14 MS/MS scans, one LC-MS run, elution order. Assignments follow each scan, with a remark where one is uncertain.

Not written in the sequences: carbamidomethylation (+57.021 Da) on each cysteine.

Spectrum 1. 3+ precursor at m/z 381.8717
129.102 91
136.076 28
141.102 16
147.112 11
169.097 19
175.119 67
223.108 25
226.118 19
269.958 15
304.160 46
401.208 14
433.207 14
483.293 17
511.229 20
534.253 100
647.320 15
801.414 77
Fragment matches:
* 141.10 = int(PA-CO)
* 169.10 = int(PA)
* 175.12 = y_1+
* 304.16 = y_2+
* 401.21 = y_7++
* 433.21 = y_3+
* 534.25 = y_4+
* 801.41 = y_7+
Best hit: VDKPAVTEER 98%

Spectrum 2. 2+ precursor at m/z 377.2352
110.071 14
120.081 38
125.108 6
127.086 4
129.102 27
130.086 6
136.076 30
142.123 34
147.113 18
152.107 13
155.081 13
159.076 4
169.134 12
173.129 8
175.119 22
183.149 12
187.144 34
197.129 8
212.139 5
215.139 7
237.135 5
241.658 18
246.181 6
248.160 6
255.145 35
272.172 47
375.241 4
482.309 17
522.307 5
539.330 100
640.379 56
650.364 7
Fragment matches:
* 127.09 = int(GP-CO)
* 155.08 = int(GP)
* 159.08 = int(TG)
* 175.12 = y_1+
* 187.14 = a_2+
* 197.13 = b_2-H2O+
* 215.14 = b_2+
* 241.66 = y_4++
* 255.15 = y_2-NH3+
* 272.17 = y_2+
* 482.31 = y_4+
* 522.31 = y_5-NH3+
* 539.33 = y_5+
* 640.38 = y_6+
Best hit: LTGPIPR 90%

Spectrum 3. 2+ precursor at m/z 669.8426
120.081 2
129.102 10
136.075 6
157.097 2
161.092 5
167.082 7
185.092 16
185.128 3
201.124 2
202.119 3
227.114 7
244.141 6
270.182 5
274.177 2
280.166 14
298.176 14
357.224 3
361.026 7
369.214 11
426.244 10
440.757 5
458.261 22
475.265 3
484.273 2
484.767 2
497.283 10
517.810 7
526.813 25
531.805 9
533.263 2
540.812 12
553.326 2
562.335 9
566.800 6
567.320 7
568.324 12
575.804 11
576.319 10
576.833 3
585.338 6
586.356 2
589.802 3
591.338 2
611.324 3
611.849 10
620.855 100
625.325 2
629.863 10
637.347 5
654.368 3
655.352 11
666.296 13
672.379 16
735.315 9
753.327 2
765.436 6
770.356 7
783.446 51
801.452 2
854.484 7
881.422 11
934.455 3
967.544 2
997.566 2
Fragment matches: nothing assigned
Best hit: no reliable match

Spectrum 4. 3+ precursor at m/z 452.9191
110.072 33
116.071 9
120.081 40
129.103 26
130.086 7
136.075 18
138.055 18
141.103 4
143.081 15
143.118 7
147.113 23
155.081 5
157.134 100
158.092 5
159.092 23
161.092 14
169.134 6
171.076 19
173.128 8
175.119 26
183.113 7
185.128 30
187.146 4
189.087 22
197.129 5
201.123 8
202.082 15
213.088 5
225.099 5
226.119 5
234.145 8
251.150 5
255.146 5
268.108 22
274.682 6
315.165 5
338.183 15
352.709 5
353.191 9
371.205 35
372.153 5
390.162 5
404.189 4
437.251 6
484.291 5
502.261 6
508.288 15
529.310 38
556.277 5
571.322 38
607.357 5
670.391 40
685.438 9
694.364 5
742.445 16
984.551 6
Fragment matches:
* 110.07 = Imm-H
* 129.10 = y_1-H2O+
* 130.09 = y_1-NH3+
* 147.11 = y_1+
* 157.13 = a_2+
* 161.09 = int(ST-CO)
* 171.08 = int(ST-H2O)
* 173.13 = int(LS-CO)
* 183.11 = int(LS-H2O)
* 185.13 = b_2+
* 189.09 = int(ST)
* 201.12 = int(LS)
* 202.08 = int(SN)
* 225.10 = int(HS)
* 234.15 = y_2+
* 251.15 = int(LH)
* 315.17 = int(SNI)
* 338.18 = int(SLH)
* 353.19 = y_3-H2O+
* 371.21 = y_3+
* 390.16 = int(STSN)
* 437.25 = int(VSLH)
* 484.29 = y_4+
* 556.28 = b_6-H2O+
* 571.32 = y_5+
* 670.39 = y_6+
* 984.55 = y_9+
Best hit: ALSTSNIVSLHSK 99%

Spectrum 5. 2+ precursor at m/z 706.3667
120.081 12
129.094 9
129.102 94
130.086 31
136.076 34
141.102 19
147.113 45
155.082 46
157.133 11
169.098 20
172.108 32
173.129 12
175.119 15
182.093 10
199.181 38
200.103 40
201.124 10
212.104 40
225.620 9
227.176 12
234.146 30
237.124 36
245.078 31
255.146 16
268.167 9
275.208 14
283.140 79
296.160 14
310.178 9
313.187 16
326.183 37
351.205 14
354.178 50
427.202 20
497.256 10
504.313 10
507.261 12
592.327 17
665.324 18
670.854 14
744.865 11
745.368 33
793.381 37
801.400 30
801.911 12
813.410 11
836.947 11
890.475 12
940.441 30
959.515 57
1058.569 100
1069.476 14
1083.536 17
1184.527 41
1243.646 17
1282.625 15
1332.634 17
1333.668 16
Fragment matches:
* 129.10 = y_1-H2O+
* 130.09 = y_1-NH3+
* 141.10 = a_2+
* 147.11 = y_1+
* 169.10 = b_2+
* 212.10 = int(PGG)
* 234.15 = y_2+
* 255.15 = a_4+
* 283.14 = b_4+
* 326.18 = a_5+
* 354.18 = b_5+
* 507.26 = y_4+
* 670.85 = y_14++
* 890.48 = y_8+
* 1058.57 = y_10+
* 1243.65 = y_13+
Best hit: APGGAPANVAVCISK 90%

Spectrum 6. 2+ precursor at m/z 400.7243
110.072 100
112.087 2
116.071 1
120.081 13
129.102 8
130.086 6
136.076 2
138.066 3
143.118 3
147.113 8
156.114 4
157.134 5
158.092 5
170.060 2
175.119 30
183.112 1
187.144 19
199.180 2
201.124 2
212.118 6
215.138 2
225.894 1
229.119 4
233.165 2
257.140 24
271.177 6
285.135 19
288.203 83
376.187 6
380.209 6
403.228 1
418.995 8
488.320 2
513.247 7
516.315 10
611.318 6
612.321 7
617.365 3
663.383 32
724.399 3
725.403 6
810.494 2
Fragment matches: nothing assigned
Best hit: unassigned

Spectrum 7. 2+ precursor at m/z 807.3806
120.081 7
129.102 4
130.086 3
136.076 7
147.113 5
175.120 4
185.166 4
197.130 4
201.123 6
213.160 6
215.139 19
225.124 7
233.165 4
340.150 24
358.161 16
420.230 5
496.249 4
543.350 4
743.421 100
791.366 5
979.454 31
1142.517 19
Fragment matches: nothing assigned
Best hit: unknown

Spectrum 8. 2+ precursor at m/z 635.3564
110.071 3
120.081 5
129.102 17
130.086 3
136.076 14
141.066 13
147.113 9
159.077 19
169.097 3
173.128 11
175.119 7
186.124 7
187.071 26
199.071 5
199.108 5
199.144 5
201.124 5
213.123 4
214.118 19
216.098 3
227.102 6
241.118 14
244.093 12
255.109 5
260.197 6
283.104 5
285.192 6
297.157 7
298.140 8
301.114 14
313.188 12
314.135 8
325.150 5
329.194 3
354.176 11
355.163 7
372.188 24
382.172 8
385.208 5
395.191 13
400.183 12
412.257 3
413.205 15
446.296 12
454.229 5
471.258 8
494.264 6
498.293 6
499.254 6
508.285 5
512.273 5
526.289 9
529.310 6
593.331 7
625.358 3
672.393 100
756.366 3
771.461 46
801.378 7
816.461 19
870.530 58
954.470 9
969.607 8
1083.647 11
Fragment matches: nothing assigned
Best hit: not identified

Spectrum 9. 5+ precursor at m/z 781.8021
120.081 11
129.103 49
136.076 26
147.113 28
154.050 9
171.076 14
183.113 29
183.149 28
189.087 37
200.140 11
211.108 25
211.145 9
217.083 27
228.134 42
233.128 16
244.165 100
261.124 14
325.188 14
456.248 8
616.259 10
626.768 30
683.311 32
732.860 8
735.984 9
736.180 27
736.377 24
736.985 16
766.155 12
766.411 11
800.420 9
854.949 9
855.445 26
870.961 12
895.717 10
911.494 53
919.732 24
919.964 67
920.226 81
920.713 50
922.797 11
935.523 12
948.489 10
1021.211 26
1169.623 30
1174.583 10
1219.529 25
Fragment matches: nothing assigned
Best hit: not identified

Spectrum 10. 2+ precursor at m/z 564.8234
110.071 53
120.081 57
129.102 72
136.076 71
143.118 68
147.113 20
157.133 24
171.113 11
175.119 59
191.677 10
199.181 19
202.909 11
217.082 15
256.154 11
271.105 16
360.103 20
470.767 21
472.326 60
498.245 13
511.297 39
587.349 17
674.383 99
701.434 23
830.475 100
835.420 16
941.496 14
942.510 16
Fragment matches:
* 143.12 = a_2+
* 171.11 = b_2+
* 175.12 = y_1+
* 470.77 = y_9-H2O++
* 472.33 = y_4+
* 587.35 = y_5+
* 674.38 = y_6+
* 830.48 = y_8+
* 941.50 = y_9-NH3+
Best hit: GLQGVSDALLR 98%

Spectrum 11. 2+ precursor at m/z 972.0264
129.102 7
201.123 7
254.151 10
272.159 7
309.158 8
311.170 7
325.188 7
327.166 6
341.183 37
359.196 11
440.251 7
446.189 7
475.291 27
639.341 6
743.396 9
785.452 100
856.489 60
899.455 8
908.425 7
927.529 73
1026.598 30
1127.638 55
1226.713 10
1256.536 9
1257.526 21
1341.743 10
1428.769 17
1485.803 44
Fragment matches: nothing assigned
Best hit: no peptide assigned

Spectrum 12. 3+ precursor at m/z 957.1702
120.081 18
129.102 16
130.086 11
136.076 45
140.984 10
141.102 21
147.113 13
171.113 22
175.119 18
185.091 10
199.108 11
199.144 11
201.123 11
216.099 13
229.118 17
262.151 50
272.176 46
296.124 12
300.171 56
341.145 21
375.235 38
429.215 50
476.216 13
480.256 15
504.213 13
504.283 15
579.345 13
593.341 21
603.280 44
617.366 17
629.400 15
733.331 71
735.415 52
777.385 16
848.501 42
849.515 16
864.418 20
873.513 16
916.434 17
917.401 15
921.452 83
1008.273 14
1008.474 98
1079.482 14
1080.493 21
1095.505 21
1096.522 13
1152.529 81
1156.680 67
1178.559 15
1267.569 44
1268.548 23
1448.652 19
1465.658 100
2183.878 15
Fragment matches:
* 129.10 = y_1-H2O+
* 130.09 = y_1-NH3+
* 147.11 = y_1+
* 201.12 = y_2-NH3+
* 480.26 = b_5+
* 593.34 = b_6+
* 629.40 = y_7+
* 735.42 = b_8+
* 848.50 = b_9+
* 1156.68 = y_12+
Best hit: HGSVVIAAITSCTNTSNPSVMLGAALVAK 90%

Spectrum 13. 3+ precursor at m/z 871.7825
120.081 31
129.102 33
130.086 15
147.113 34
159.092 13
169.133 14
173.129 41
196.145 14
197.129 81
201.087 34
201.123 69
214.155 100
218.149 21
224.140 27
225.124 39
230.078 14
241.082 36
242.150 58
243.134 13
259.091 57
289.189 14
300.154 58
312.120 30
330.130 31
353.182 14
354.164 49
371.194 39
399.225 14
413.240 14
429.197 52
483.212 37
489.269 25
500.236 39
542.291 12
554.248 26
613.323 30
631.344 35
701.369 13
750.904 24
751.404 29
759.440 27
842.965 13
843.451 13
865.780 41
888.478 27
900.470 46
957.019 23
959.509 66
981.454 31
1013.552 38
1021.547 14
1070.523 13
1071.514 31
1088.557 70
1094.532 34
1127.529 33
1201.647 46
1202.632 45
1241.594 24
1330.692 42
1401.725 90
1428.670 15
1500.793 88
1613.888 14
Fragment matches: nothing assigned
Best hit: no confident match

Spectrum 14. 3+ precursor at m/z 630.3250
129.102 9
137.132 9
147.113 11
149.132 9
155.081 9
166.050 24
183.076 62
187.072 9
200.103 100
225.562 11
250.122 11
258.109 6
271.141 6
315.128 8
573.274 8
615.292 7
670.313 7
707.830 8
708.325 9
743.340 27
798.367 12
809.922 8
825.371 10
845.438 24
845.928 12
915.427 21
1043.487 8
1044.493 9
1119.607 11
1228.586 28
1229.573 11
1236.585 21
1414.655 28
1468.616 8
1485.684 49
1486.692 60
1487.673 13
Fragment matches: nothing assigned
Best hit: not identified

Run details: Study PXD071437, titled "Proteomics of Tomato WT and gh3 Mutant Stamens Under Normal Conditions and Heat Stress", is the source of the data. The biological source of the sample is Solanum lycopersicum. Sample details: strain: Micro-Tom; material: stamens from 10 mm floral buds. Digestion protease: trypsin. Acquisition was done on Q Exactive.